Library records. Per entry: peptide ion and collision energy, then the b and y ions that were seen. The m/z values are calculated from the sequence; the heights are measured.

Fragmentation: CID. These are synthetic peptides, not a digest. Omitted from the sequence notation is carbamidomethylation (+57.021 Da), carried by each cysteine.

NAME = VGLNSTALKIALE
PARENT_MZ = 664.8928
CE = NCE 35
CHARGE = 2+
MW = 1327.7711
M/Z          I(rel) %     ion
--------------------------------------
261.145      22           y(2)
270.181      1            b(3)
332.182      8            y(3)
343.726      2            y(6)^2+
384.224      7            b(4)
445.266      15           y(4)
471.256      11           b(5)
473.284      3            y(9)^2+
499.306      5            b(10)^2+
530.306      5            y(10)^2+
534.824      31           b(11)^2+
572.304      9            b(6)
573.361      57           y(5)
586.848      16           y(11)^2+
591.366      100          b(12)^2+
615.359      12           y(12)^2+
643.341      39           b(7)
686.445      33           y(6)
756.425      40           b(8)
757.482      40           y(7)
858.529      35           y(8)
884.520      22           b(9)
945.562      19           y(9)
997.604      34           b(10)
1059.604     13           y(10)
1068.641     90           b(11)
1181.725     23           b(12)
1229.710     1            y(12)
$$$$

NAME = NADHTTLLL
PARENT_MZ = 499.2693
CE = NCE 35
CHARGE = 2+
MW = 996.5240
M/Z          I(rel) %     ion
--------------------------------------
186.087      1            b(2)
245.186      18           y(2)
358.270      2            y(3)
377.180      3            b(7)^2+
433.722      100          b(8)^2+
442.248      7            y(8)^2+
640.269      3            b(6)
753.353      39           b(7)
812.451      4            y(7)
866.437      67           b(8)
883.488      1            y(8)
$$$$

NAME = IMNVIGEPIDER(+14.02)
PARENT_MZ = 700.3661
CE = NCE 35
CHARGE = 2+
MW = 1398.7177
M/Z          I(rel) %     ion
--------------------------------------
245.132      3            b(2)
318.177      6            y(2)
359.175      10           b(3)
433.204      1            y(3)
458.243      27           b(4)
471.748      1            y(8)^2+
571.327      36           b(5)
578.304      10           y(10)^2+
628.349      8            b(6)
643.341      45           y(5)
643.824      11           y(11)^2+
757.391      9            b(7)
772.384      17           y(6)
829.405      100          y(7)
942.489      51           y(8)
967.528      2            b(9)
1041.557     5            y(9)
1082.555     5            b(10)
1155.600     5            y(10)
1211.598     1            b(11)
$$$$

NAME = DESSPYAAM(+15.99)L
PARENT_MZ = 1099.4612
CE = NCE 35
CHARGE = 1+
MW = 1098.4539
M/Z          I(rel) %     ion
--------------------------------------
332.109      2            b(3)
350.174      3            y(3)
421.212      4            y(4)
516.194      2            b(5)
679.257      6            b(6)
681.328      100          y(6)
750.294      21           b(7)
768.360      22           y(7)
821.331      46           b(8)
855.392      14           y(8)
968.367      78           b(9)
984.434      3            y(9)
$$$$

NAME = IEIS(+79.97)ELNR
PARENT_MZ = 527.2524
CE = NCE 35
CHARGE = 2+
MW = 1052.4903
M/Z          I(rel) %     ion
--------------------------------------
175.119      36           y(1)
243.134      50           b(2)
266.148      1            y(4)^2+
289.162      2            y(2)
349.647      7            y(5)^2+
356.218      10           b(3)
402.246      14           y(3)
406.189      100          y(6)^2+
531.289      1            y(4)
652.259      2            b(5)
698.287      63           y(5)
765.343      3            b(6)
811.371      48           y(6)
879.386      5            b(7)
940.414      1            y(7)
$$$$

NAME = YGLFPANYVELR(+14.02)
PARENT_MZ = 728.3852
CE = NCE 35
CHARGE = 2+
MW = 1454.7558
M/Z          I(rel) %     ion
--------------------------------------
221.092      2            b(2)
302.219      3            y(2)
334.176      15           b(3)
431.261      2            y(3)
481.245      11           b(4)
488.267      7            y(8)^2+
530.330      3            y(4)
561.801      20           y(9)^2+
578.297      1            b(5)
618.343      2            y(10)^2+
649.334      2            b(6)
693.393      3            y(5)
807.436      3            y(6)
878.473      3            y(7)
975.526      100          y(8)
1025.509     1            b(9)
1122.594     9            y(9)
1154.552     1            b(10)
$$$$

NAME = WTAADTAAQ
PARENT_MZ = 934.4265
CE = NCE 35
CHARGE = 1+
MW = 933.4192
M/Z          I(rel) %     ion
--------------------------------------
288.134      2            b(2)
359.171      9            b(3)
390.198      5            y(4)
430.208      15           b(4)
505.225      6            y(5)
545.235      15           b(5)
576.262      8            y(6)
646.283      19           b(6)
647.299      14           y(7)
717.320      64           b(7)
788.357      100          b(8)
$$$$

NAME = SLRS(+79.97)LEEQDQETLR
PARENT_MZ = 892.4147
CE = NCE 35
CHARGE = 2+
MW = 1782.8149
M/Z          I(rel) %     ion
--------------------------------------
288.203      3            y(2)
357.224      5            b(3)
389.251      12           y(3)
445.222      5            y(7)^2+
512.229      1            b(8)^2+
518.293      5            y(4)
524.223      6            b(4)
569.742      2            b(9)^2+
630.807      5            y(10)^2+
633.772      4            b(10)^2+
637.307      4            b(5)
646.352      100          y(5)
698.293      1            b(11)^2+
714.306      2            y(11)^2+
748.817      4            b(12)^2+
761.379      17           y(6)
766.349      17           b(6)
792.357      14           y(12)^2+
805.359      7            b(13)^2+
848.899      7            y(13)^2+
1018.480     27           y(8)
1023.451     14           b(8)
1138.478     41           b(9)
1147.523     16           y(9)
1260.607     14           y(10)
1266.536     4            b(10)
1395.579     7            b(11)
1427.605     7            y(11)
1609.711     3            b(13)
$$$$

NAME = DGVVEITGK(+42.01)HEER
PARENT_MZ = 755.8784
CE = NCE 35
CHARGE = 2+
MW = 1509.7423
M/Z          I(rel) %     ion
--------------------------------------
272.124      12           b(3)
304.162      10           y(2)
371.193      6            b(4)
399.199      1            y(6)^2+
433.204      8            y(3)
449.723      3            y(7)^2+
500.235      17           b(5)
506.265      7            y(8)^2+
570.263      30           y(4)
570.786      19           y(9)^2+
613.319      6            b(6)
620.320      45           y(10)^2+
669.854      5            y(11)^2+
698.365      38           y(12)^2+
714.367      8            b(7)
740.369      12           y(5)
771.388      1            b(8)
797.390      65           y(6)
898.438      100          y(7)
941.494      7            b(9)
1011.522     50           y(8)
1078.553     8            b(10)
1140.564     43           y(9)
1207.595     12           b(11)
1239.633     14           y(10)
1336.638     7            b(12)
$$$$

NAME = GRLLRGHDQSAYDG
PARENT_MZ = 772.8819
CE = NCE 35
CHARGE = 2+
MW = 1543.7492
M/Z          I(rel) %     ion
--------------------------------------
327.214      1            b(3)
395.743      3            b(7)^2+
440.298      2            b(4)
453.257      18           b(8)^2+
512.199      1            y(5)
517.286      1            b(9)^2+
560.802      2            b(10)^2+
596.399      5            b(5)
609.779      1            y(11)^2+
640.257      6            y(6)
653.421      1            b(6)
677.852      4            b(12)^2+
735.366      100          b(13)^2+
744.371      3            y(13)^2+
755.284      20           y(7)
790.479      2            b(7)
905.506      17           b(8)
949.365      1            y(9)
$$$$

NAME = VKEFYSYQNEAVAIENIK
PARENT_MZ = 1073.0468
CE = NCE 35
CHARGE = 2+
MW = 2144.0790
M/Z          I(rel) %     ion
--------------------------------------
357.213      13           b(3)
374.240      15           y(3)
503.282      50           y(4)
504.282      20           b(4)
550.801      2            y(10)^2+
614.830      1            y(11)^2+
616.366      34           y(5)
667.345      26           b(5)
687.404      100          y(6)
696.362      1            y(12)^2+
729.849      1            b(12)^2+
739.878      1            y(13)^2+
754.377      13           b(6)
765.367      2            b(13)^2+
786.472      36           y(7)
821.410      3            y(14)^2+
857.509      46           y(8)
886.430      6            b(15)^2+
894.944      2            y(15)^2+
917.440      28           b(7)
943.452      5            b(16)^2+
959.465      5            y(16)^2+
986.552      28           y(9)
999.994      37           b(17)^2+
1023.513     18           y(17)^2+
1045.499     28           b(8)
1100.595     53           y(10)
1159.542     15           b(9)
1228.653     41           y(11)
1288.584     29           b(10)
1359.622     22           b(11)
1391.717     48           y(12)
1458.690     65           b(12)
1478.749     89           y(13)
1529.727     31           b(13)
1641.812     35           y(14)
1642.811     82           b(14)
1771.854     17           b(15)
1788.880     18           y(15)
1885.897     4            b(16)
1917.923     10           y(16)
$$$$

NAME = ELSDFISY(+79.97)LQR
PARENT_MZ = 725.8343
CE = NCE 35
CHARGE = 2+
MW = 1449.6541
M/Z          I(rel) %     ion
--------------------------------------
243.134      1            b(2)
303.178      9            y(2)
416.262      14           y(3)
445.193      3            b(4)
503.742      3            y(7)^2+
561.255      2            y(8)^2+
592.261      10           b(5)
604.771      12           y(9)^2+
659.291      28           y(4)
661.313      3            y(10)^2+
705.345      21           b(6)
746.323      100          y(5)
792.377      5            b(7)
859.407      45           y(6)
1006.476     14           y(7)
1035.407     4            b(8)
1121.503     7            y(8)
1148.491     7            b(9)
1208.535     11           y(9)
1276.550     7            b(10)
$$$$

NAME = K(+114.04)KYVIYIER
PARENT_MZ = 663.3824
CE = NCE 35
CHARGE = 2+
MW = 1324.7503
M/Z          I(rel) %     ion
--------------------------------------
304.162      4            y(2)
371.240      30           b(2)
417.246      7            y(3)
534.303      14           b(3)
542.313      4            y(8)^2+
576.327      2            b(8)^2+
580.309      28           y(4)
633.372      14           b(4)
693.393      31           y(5)
746.456      14           b(5)
792.461      39           y(6)
909.519      6            b(6)
955.525      100          y(7)
1022.603     5            b(7)
1083.620     7            y(8)
1151.646     6            b(8)
$$$$